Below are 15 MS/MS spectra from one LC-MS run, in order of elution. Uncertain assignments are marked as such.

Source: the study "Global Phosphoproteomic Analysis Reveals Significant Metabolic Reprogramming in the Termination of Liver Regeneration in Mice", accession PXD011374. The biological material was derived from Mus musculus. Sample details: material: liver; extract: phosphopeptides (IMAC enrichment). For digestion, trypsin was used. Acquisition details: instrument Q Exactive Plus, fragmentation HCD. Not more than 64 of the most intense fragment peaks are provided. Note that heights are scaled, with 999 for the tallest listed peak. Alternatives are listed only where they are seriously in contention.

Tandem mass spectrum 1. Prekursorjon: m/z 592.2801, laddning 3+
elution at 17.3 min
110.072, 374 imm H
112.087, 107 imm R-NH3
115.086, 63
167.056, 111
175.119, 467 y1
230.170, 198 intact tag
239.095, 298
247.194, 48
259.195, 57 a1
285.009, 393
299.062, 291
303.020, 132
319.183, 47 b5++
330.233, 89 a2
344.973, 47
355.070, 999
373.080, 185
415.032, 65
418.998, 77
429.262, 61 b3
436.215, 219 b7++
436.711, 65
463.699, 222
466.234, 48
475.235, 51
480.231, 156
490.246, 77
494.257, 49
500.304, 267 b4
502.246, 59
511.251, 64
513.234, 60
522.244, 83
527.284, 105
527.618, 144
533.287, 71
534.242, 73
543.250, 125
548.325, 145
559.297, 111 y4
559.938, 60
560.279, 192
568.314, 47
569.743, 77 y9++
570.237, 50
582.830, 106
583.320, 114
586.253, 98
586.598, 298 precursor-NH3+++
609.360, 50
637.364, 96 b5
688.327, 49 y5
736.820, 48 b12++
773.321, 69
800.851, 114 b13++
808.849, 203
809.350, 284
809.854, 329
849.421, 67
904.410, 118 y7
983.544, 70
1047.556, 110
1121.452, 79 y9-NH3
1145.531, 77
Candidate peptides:
1) [TMT6plex]-GAAAHPDSEEQQQR and a sodium ion in place of a proton (+21.982 Da), position not fixed by the fragments [highly likely, 90%]

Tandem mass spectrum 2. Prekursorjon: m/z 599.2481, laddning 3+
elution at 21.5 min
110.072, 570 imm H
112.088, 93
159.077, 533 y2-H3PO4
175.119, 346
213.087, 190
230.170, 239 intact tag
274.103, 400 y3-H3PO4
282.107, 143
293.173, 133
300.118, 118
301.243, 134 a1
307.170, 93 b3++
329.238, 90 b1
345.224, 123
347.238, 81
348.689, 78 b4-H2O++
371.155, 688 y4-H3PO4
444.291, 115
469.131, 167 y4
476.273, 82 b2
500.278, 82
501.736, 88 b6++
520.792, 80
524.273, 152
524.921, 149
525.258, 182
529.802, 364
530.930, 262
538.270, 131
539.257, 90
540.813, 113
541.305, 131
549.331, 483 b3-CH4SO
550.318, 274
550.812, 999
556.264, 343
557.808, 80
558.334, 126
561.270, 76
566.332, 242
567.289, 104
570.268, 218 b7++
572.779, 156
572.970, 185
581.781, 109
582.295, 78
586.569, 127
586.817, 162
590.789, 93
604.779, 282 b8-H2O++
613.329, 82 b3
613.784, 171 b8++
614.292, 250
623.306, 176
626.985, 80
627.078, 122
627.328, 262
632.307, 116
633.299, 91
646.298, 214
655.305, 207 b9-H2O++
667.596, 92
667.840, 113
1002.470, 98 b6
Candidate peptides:
1) [TMT6plex]-VM[Oxidation]HTQC[Carbamidomethyl]HSTPDS[Phospho]A [highly likely, 90%]
2) [TMT6plex]-VM[Oxidation]HTQC[Carbamidomethyl]HST[Phospho]PDSA [less likely, 5%]

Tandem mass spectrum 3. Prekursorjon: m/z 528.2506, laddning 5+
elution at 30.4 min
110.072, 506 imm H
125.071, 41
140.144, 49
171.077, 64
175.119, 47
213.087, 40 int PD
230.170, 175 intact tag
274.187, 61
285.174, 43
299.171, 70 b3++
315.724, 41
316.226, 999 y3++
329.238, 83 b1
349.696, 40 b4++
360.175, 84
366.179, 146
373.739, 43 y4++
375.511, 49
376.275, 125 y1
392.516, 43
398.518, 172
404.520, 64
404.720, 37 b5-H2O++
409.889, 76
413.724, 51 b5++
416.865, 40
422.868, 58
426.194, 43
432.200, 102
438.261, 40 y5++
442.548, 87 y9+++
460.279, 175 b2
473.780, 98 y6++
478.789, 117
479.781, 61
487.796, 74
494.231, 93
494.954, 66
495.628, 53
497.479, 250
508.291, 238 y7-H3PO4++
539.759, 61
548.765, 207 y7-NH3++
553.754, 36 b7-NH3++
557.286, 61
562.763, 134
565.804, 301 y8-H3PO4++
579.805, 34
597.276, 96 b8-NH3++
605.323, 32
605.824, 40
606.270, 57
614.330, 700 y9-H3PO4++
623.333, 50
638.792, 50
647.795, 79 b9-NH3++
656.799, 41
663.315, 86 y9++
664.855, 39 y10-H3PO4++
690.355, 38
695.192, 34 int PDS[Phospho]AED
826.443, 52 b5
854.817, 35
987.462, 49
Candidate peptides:
1) [TMT6plex]-VMHTQC[Carbamidomethyl]HSTPDS[Phospho]AEDVRK[TMT6plex] via the M+1 peak [highly likely, 95%]

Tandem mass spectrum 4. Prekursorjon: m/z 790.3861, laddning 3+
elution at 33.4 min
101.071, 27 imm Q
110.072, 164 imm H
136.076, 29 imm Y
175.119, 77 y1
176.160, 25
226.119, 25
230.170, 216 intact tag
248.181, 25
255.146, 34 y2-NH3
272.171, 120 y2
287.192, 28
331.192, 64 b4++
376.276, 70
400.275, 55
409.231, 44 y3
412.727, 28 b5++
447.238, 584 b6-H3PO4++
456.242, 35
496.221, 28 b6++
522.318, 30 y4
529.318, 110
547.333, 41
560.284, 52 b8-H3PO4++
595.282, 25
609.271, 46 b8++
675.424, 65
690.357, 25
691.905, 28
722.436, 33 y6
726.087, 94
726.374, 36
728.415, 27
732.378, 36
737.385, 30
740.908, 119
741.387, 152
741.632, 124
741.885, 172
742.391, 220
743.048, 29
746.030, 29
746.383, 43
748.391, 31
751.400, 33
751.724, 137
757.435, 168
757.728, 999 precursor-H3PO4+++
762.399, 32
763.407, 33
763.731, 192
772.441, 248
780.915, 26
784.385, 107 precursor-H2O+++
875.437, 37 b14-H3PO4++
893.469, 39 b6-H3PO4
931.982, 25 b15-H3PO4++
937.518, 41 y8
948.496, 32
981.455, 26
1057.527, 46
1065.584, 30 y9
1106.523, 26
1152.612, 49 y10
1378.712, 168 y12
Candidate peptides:
1) [TMT6plex]-TSSRYS[Phospho]PESQSQTVLHPR [almost certain, 98%]

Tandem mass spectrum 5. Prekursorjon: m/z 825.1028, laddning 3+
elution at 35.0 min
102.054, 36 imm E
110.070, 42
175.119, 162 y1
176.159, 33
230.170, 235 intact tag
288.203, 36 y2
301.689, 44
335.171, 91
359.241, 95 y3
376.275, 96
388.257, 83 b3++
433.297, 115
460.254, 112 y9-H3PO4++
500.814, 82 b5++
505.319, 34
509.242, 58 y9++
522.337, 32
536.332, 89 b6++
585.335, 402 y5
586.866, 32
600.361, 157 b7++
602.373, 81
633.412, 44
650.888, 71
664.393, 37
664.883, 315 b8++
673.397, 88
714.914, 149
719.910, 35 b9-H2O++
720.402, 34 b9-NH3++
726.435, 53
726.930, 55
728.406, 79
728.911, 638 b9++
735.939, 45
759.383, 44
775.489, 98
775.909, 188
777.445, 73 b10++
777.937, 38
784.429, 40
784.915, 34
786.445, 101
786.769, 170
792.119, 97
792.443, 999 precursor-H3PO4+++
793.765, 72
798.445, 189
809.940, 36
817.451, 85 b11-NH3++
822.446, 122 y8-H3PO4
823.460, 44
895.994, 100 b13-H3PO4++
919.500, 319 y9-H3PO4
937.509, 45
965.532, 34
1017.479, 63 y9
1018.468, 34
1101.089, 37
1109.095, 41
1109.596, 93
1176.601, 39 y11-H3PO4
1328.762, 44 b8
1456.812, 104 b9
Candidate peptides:
1) [TMT6plex]-STK[TMT6plex]PQAQEQPPAS[Phospho]PEALR [almost certain, 99%]

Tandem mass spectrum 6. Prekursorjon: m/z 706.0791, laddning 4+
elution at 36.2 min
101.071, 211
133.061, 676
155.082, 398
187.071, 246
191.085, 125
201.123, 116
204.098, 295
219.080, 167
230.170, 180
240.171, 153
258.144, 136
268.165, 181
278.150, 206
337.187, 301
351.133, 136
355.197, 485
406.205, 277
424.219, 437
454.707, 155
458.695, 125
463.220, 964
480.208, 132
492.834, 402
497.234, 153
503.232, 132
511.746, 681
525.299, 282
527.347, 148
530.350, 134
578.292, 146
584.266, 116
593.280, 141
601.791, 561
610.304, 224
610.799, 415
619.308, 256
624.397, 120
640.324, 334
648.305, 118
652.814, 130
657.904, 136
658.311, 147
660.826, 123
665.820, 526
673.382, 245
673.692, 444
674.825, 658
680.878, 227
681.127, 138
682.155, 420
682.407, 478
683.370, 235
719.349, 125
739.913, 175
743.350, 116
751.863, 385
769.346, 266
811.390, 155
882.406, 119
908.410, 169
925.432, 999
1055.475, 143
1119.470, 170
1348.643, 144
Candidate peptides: no peptide assigned

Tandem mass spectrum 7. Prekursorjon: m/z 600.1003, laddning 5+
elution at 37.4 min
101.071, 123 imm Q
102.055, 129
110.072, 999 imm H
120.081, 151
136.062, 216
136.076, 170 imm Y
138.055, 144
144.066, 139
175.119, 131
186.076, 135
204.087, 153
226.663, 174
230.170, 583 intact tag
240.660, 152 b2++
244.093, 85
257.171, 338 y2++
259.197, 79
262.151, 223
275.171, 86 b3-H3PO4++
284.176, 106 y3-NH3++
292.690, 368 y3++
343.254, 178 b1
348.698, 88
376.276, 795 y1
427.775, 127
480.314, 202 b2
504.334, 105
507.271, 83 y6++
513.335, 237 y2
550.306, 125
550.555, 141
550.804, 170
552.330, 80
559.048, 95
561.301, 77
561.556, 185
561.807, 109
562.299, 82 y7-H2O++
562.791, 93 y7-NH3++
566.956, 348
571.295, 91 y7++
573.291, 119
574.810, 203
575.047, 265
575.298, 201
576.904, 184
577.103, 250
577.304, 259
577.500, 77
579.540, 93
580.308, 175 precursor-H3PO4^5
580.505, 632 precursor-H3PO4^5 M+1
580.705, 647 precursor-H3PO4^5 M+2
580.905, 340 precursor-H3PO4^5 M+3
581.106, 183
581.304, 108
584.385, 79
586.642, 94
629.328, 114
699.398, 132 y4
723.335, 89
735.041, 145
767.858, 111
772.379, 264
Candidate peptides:
1) [TMT6plex]-LHS[Phospho]QYSGDK[TMT6plex]YHQWQDAHK[TMT6plex] via the M+1 peak [less likely, 25%]
2) [TMT6plex]-LHSQY[Phospho]SGDK[TMT6plex]YHQWQDAHK[TMT6plex] via the M+1 peak [less likely, 20%]
3) [TMT6plex]-LHSQYS[Phospho]GDK[TMT6plex]YHQWQDAHK[TMT6plex] via the M+1 peak [less likely, 15%]
4) [TMT6plex]-LHSQYSGDK[TMT6plex]Y[Phospho]HQWQDAHK[TMT6plex] via the M+1 peak [less likely, 15%]

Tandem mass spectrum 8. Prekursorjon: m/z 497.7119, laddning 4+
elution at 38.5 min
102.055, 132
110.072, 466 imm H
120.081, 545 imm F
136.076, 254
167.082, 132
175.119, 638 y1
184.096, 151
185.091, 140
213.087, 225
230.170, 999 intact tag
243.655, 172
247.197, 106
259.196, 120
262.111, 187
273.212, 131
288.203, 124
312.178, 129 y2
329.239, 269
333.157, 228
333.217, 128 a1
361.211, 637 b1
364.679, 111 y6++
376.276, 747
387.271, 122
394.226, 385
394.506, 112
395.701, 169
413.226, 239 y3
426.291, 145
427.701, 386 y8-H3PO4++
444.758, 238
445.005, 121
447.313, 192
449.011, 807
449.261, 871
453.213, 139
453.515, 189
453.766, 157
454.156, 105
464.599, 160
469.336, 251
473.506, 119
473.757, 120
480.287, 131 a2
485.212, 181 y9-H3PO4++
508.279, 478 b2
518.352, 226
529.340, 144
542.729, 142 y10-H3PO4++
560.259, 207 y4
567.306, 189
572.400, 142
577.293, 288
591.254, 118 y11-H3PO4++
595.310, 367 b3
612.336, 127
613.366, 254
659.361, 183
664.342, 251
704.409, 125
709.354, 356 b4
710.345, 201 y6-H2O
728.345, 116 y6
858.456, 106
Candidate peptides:
1) [TMT6plex]-MFSNPDN[Deamidated]GS[Phospho]PAM[Oxidation]THR [highly likely, 90%]

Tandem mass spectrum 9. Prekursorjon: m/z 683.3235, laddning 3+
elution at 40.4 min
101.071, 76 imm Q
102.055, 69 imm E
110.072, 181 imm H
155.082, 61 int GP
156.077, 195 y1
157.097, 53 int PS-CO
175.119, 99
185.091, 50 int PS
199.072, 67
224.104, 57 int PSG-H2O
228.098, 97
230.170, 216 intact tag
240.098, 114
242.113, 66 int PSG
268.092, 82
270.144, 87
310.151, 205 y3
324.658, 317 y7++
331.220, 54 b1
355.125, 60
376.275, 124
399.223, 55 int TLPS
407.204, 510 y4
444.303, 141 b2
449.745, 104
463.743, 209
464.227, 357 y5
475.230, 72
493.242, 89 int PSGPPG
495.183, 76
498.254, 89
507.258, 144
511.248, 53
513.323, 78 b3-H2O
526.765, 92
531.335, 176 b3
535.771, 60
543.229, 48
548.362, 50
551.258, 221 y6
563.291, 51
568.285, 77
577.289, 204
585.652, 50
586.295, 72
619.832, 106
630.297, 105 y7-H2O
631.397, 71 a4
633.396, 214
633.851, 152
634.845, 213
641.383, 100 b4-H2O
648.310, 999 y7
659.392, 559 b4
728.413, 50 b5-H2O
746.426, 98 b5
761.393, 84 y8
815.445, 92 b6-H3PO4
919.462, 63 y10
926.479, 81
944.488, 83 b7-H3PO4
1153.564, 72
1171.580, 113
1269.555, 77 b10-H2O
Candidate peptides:
1) [TMT6plex]-TLSQSS[Phospho]ESGTLPSGPPGH [more likely than not, 70%]
2) [TMT6plex]-TLSQSSES[Phospho]GTLPSGPPGH [less likely, 25%]

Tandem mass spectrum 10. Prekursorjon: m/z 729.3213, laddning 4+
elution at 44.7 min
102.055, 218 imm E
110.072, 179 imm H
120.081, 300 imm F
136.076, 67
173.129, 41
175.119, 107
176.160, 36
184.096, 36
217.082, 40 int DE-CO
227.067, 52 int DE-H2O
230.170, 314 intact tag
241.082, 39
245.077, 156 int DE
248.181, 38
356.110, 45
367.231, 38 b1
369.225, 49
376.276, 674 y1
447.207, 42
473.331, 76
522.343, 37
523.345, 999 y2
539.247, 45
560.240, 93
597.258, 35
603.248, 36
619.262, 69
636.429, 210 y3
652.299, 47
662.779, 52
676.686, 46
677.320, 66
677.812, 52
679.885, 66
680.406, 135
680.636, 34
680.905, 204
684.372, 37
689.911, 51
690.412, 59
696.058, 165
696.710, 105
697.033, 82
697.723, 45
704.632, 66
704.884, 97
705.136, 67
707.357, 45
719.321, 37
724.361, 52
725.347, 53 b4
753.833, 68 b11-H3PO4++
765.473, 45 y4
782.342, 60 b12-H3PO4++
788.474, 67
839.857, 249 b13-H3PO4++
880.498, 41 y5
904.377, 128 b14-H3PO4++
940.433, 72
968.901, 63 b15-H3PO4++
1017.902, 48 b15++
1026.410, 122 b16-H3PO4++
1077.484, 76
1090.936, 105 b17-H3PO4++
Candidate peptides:
1) [TMT6plex]-HN[Deamidated]QDS[Phospho]QHC[Carbamidomethyl]SLSGDEEDELFK[TMT6plex] [about even, 55%]
2) [TMT6plex]-HNQDS[Phospho]Q[Deamidated]HC[Carbamidomethyl]SLSGDEEDELFK[TMT6plex] [less likely, 20%]
3) [TMT6plex]-HNQ[Deamidated]DS[Phospho]QHC[Carbamidomethyl]SLSGDEEDELFK[TMT6plex] [less likely, 15%]

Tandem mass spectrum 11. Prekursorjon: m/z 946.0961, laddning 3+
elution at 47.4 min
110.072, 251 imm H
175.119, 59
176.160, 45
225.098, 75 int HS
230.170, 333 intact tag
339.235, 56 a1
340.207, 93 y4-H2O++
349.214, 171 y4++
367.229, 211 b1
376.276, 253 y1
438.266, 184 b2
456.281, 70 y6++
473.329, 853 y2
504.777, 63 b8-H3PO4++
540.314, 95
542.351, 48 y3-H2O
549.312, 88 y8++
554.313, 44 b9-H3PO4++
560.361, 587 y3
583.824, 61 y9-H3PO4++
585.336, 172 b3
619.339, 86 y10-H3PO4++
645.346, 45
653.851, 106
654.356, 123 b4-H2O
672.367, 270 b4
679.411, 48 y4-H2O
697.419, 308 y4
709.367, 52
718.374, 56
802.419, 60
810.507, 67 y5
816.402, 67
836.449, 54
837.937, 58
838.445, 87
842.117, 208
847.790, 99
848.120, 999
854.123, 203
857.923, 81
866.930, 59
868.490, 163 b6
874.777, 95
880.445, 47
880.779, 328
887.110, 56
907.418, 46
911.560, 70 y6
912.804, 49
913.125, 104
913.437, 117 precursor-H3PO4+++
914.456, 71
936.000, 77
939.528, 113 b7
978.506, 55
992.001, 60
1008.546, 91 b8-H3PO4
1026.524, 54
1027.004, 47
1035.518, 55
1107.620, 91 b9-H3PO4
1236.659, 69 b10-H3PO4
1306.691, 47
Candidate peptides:
1) [TMT6plex]-HAFSPVAS[Phospho]VES[Phospho]AS[Phospho]GETLHSPK[TMT6plex] [almost certain, 98%]

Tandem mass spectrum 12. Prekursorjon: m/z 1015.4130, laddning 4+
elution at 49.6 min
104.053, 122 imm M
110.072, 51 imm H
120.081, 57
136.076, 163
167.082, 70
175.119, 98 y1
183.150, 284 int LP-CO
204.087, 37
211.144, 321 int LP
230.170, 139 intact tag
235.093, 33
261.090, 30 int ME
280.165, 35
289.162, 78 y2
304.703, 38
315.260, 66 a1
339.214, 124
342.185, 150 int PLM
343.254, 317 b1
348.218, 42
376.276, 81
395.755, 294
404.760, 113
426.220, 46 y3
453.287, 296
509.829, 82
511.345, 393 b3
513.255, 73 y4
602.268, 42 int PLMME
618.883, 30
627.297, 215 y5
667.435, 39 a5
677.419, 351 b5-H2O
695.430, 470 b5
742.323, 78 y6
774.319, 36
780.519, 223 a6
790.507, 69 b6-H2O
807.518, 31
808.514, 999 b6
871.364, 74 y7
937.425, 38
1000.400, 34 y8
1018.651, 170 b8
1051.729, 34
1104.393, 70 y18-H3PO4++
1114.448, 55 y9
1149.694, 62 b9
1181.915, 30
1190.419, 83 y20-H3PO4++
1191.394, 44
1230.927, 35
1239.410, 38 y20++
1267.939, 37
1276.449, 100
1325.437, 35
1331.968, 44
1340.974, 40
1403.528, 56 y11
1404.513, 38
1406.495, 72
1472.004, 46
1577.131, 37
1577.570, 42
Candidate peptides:
1) [TMT6plex]-LPAPSLPLMMEGNGN[Deamidated]GHEHC[Carbamidomethyl]S[Phospho]DC[Carbamidomethyl]ENEEDNSHNR via the M+1 peak [highly likely, 85%]

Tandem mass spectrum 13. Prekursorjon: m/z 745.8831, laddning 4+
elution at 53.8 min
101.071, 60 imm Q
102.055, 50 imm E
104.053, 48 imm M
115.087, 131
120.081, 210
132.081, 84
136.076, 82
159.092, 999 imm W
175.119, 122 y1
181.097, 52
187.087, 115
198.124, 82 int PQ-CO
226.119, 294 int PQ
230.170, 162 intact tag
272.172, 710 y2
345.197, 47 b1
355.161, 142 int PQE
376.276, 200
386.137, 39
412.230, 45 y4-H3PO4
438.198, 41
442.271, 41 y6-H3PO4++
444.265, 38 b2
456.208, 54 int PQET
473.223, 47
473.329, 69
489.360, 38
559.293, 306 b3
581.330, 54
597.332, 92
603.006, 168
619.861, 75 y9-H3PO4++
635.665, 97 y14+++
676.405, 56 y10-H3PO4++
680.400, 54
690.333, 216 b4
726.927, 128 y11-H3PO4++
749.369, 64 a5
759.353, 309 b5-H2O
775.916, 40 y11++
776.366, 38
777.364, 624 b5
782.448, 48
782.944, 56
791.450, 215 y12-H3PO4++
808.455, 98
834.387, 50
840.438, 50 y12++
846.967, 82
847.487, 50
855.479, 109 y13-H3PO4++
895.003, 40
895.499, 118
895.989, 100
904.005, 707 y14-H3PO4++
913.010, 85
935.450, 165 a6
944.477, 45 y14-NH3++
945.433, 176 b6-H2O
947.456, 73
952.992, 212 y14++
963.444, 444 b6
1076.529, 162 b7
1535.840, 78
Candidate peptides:
1) [TMT6plex]-DVDMSWIPQETLNQINK[TMT6plex]AS[Phospho]PR [almost certain, 99%]

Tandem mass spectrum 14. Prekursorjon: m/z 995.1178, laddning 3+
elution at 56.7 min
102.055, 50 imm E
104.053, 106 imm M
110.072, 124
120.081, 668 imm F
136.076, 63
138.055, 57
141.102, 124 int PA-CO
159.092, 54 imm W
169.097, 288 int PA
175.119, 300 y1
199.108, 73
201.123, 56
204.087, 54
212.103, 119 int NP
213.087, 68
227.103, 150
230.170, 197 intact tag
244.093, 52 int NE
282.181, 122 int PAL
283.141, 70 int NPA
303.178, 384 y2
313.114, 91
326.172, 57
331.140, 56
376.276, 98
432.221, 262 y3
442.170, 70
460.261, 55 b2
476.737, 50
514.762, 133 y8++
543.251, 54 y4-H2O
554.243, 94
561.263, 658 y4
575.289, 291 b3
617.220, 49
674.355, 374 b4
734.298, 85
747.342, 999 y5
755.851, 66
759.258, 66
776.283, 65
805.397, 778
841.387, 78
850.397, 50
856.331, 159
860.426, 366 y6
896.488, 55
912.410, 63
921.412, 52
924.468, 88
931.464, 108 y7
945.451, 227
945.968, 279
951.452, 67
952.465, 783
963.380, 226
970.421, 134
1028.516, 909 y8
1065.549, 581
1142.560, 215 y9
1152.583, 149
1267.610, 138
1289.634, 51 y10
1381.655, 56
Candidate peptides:
1) [TMT6plex]-TEDVM[Oxidation]FIS[Phospho]DNESFNPALWEEQR via the M+1 peak [about even, 45%]
2) [TMT6plex]-TEDVMFIS[Phospho]DNESFNP[Oxidation]ALWEEQR via the M+1 peak [less likely, 30%]
3) [TMT6plex]-TEDVM[Oxidation]FISDNES[Phospho]FNPALWEEQR via the M+1 peak [less likely, 20%]
4) [TMT6plex]-TEDVM[Oxidation]FIS[Phospho]DN[Deamidated]ESFNPALWEEQR [less likely, 5%]

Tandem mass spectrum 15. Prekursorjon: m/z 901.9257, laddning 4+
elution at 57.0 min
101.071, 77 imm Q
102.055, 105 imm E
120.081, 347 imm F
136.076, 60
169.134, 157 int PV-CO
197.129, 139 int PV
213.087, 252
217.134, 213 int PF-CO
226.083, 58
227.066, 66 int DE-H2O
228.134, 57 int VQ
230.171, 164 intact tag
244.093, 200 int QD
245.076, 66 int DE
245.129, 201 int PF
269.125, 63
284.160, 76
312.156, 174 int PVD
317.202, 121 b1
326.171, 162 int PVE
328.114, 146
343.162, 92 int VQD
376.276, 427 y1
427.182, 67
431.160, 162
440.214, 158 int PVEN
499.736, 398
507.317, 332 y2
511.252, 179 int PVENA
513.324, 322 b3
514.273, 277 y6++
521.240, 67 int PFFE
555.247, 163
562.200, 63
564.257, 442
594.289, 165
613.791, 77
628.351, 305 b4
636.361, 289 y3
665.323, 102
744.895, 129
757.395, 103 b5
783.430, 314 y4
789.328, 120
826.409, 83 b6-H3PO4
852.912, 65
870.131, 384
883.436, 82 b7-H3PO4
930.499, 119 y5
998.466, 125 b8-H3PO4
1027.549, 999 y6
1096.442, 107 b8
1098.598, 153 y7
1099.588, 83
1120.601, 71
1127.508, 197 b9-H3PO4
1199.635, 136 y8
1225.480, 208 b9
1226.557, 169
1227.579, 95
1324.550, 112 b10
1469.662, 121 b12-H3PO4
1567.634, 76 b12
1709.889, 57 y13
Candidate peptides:
1) [TMT6plex]-SPVDES[Phospho]GDEVQDP[Oxidation]DVPVENATAPFFEMK[TMT6plex] via the M+1 peak [more likely than not, 70%]
2) [TMT6plex]-SPVDES[Phospho]GDEVQDPDVP[Oxidation]VENATAPFFEMK[TMT6plex] via the M+1 peak [less likely, 30%]